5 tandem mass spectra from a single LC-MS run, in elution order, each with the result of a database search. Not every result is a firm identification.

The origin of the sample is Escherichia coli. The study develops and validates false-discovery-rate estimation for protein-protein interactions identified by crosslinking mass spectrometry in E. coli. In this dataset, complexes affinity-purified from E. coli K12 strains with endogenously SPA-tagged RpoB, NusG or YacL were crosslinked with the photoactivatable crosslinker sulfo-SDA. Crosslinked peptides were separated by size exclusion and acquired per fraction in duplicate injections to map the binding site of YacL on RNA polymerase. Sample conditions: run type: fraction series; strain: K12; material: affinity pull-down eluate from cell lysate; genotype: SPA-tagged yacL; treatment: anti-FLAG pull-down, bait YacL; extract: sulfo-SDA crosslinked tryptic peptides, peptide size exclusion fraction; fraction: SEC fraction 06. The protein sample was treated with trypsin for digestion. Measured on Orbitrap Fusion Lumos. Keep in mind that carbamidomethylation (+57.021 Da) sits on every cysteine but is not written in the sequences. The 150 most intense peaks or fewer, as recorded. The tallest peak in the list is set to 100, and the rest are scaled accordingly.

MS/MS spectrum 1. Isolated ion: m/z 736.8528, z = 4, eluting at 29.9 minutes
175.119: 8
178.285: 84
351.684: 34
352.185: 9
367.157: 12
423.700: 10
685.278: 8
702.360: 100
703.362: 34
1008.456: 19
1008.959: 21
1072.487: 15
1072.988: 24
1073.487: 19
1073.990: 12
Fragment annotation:
mz,ion
702.360,y6
351.684,y6++
703.362,y6 13C
1072.988,b17++ 13C
1008.959,b16++ 13C
1008.456,b16++
1073.487,b17++ 13C2
1072.487,b17++
1073.990,b17++ 13C3
367.157,b5++
423.700,b6++
352.185,y6++ 13C
175.119,y1
685.278,internal PDQSEQ
Peptide: M[+15.9949]RHYEIVFMVHPDQSEQVPGMIER - high, 90%

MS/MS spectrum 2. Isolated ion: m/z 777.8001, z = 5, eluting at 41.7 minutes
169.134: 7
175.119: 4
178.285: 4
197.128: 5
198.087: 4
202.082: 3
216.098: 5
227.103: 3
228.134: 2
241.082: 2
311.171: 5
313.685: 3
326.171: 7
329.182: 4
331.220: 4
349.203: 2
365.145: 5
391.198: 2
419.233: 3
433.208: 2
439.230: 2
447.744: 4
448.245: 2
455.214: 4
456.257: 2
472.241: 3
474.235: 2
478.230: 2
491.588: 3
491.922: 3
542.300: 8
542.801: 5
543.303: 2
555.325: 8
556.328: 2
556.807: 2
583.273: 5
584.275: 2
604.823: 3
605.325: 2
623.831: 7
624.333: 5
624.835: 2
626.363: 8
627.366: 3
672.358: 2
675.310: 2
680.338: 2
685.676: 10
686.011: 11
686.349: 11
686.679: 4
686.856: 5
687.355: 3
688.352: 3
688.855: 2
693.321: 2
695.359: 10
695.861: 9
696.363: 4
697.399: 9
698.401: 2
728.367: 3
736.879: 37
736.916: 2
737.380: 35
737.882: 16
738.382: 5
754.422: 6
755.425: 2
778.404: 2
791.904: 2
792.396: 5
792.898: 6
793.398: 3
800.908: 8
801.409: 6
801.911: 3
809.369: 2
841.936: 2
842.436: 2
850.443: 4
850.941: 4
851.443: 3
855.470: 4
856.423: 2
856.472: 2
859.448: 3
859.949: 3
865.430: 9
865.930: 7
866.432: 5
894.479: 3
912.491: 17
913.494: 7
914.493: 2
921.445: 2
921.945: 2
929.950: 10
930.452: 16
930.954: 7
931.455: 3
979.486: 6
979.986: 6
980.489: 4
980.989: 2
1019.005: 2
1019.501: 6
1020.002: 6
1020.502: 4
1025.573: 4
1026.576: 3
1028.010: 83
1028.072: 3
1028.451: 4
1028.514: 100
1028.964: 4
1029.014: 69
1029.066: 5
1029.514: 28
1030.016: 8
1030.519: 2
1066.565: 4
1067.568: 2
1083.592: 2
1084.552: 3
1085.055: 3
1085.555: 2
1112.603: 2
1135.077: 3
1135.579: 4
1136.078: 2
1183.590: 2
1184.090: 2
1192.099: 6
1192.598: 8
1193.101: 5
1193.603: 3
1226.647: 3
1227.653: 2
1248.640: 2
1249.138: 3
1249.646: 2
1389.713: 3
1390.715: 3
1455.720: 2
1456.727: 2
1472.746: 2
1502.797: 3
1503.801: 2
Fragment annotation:
mz,ion
1028.514,y17++ 13C
1028.010,y17++
1029.014,y17++ 13C2
736.879,y12++
737.380,y12++ 13C
1029.514,y17++ 13C3
912.491,b11
737.882,y12++ 13C2
930.452,y15++ 13C
686.349,y17+++ 13C2
686.011,y17+++ 13C
929.950,y15++
695.359,b15++
685.676,y17+++
697.399,b8
865.430,y14++
695.861,b15++ 13C
1192.598,y20++ 13C
626.363,b7
542.300,y9++
555.325,b6
800.908,y13++
169.134,internal PV-CO
865.930,y14++ 13C
913.494,b11 13C
326.171,internal PVE
930.954,y15++ 13C2
623.831,y10++
979.486,y16++
1020.002,y17-NH3++ 13C
979.986,y16++ 13C
1019.501,y17-NH3++
801.409,y13++ 13C
792.898,y13-NH3++ 13C
754.422,b9
1192.099,y20++
738.382,y12++ 13C3
792.396,y13-NH3++
1193.101,y20++ 13C2
197.128,internal PV
866.432,y14++ 13C2
583.273,internal PVEEQ
542.801,y9++ 13C
624.333,internal PGNLEL
216.098,internal NT
311.171,internal INT-H2O
365.145,internal SNY
1020.502,y17-NH3++ 13C2
1025.573,b12
850.941,b18-NH3++
198.087,internal NT-H2O
855.470,b10
175.119,y1
329.182,internal INT
447.744,b11-H2O++
1066.565,y9-NH3
1135.579,y19++ 13C
980.489,y16++ 13C2
455.214,internal PVEE
331.220,y2
696.363,b15++ 13C2
850.443,b18-H2O++
686.679,y17+++ 13C3
688.352,y11++
313.685,b7++
202.082,internal SN
1226.647,b14
859.448,b18++
491.922,y12+++ 13C
1085.055,y18++ 13C
1249.138,y21++ 13C
1389.713,b15
491.588,y12+++
793.398,y13-NH3++ 13C2
419.233,b10-H2O++
801.911,y13++ 13C2
1084.552,y18++
728.367,y12-NH3++
851.443,b18-NH3++ 13C
1390.715,b15 13C
627.366,b7 13C
604.823,b14-H2O++
1135.077,y19++
227.103,internal PE
894.479,b11-H2O
1193.603,y20++ 13C3
1502.797,b16
931.455,y15++ 13C3
1026.576,b12 13C
859.949,b18++ 13C
1455.720,y12-NH3
1085.555,y18++ 13C2
456.257,b5
921.445,y15-NH3++
478.230,internal ISNY
448.245,b11-H2O++ 13C
1227.653,b14 13C
1183.590,y20-NH3++
921.945,y15-NH3++ 13C
349.203,b8++
1136.078,y19++ 13C2
556.807,b13++
605.325,b14-H2O++ 13C
556.328,b6 13C
1083.592,y9
1503.801,b16 13C
1067.568,y9-NH3 13C
228.134,internal IN
755.425,b9 13C
688.855,y11++ 13C
1472.746,y12
1019.005,y17-H2O++
391.198,internal NYI
914.493,b11 13C2
791.904,y13-H2O++
1184.090,y20-NH3++ 13C
584.275,internal PVEEQ 13C
1456.727,y12-NH3 13C
980.989,y16++ 13C3
1248.640,y21++
856.423,y14-H2O++
856.472,b10 13C
698.401,b8 13C
439.230,b5-NH3
1249.646,y21++ 13C2
1112.603,b13
543.303,y9++ 13C2
Peptide: KGGVNVAAGTGISNYINTIPVEEQPEYPGNLELERR - very high, 99%

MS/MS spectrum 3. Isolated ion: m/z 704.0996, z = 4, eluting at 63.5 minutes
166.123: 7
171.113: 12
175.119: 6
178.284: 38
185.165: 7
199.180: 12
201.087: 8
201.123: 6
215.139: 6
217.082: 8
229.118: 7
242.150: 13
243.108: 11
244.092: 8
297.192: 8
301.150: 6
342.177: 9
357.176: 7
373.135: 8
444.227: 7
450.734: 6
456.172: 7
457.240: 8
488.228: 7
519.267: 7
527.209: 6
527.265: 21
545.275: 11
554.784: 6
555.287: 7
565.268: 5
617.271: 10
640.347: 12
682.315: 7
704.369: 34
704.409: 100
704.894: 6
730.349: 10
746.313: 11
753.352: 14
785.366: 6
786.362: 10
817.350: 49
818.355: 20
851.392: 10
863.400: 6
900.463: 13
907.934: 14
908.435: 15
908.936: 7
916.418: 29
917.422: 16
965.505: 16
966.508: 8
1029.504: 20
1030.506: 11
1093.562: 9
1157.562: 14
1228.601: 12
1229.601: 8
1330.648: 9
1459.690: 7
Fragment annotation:
mz,ion
817.350,y7
916.418,y8
527.265,b6-H2O
1029.504,y9
818.355,y7 13C
917.422,y8 13C
965.505,y9-CH4SO
908.435,y16++ 13C
753.352,y7-CH4SO
907.934,y16++
1157.562,y10
242.150,b3
900.463,b9
1228.601,y11
640.347,b7-H2O
171.113,b2
243.108,internal NQ
545.275,b6
1030.506,y9 13C
746.313,y6
617.271,y5
851.392,y15++
342.177,internal NQV
1093.562,y10-CH4SO
1229.601,y11 13C
373.135,internal DQE
201.087,internal AE
244.092,internal DQ
966.508,y9-CH4SO 13C
457.240,internal TINQ
682.315,y6-CH4SO
444.227,b5
908.936,y16++ 13C2
229.118,internal ID
488.228,y4
357.176,internal IDQ
785.366,y14-NH3++
201.123,internal ID-CO
215.139,internal TI
301.150,internal TAQ
Peptide: LGAMATINQVIDQETAQLVAEEM[+15.9949]GHK - very high, 99%

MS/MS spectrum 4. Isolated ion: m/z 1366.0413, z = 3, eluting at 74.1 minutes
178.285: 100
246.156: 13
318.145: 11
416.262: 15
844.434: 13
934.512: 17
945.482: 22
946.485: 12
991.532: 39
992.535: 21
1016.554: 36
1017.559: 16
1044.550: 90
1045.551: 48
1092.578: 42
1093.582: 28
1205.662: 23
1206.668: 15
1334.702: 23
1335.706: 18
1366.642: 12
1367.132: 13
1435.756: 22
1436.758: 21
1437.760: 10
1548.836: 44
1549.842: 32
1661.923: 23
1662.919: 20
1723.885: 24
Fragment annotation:
mz,ion
1044.550,b9
1045.551,b9 13C
1548.836,y15
1092.578,y11
991.532,y10
1016.554,a9
1549.842,y15 13C
1093.582,y11 13C
1334.702,y13
1661.923,y16
1205.662,y12
945.482,b8
1435.756,y14
992.535,y10 13C
1436.758,y14 13C
1662.919,y16 13C
1335.706,y13 13C
934.512,y9
1017.559,a9 13C
1206.668,y12 13C
416.262,y4
844.434,b7
246.156,y2
946.485,b8 13C
318.145,internal PGY
1437.760,y14 13C2
Peptide: LRCDTVVTVPGYFTLPENSEGVILTEITGGQYAVAVAR - high, 90%

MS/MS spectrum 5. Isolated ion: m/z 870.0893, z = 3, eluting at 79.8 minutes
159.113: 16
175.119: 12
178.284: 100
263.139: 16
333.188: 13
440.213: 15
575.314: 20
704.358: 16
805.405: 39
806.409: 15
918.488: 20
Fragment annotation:
mz,ion
805.405,y7
918.488,y8
575.314,y5
159.113,a2
704.358,y6
806.409,y7 13C
333.188,y3
175.119,y1
Peptide: SVNSMGLGIMGGGSLEEALTELETGR - low, 60%; else another sequence or form - low, 40%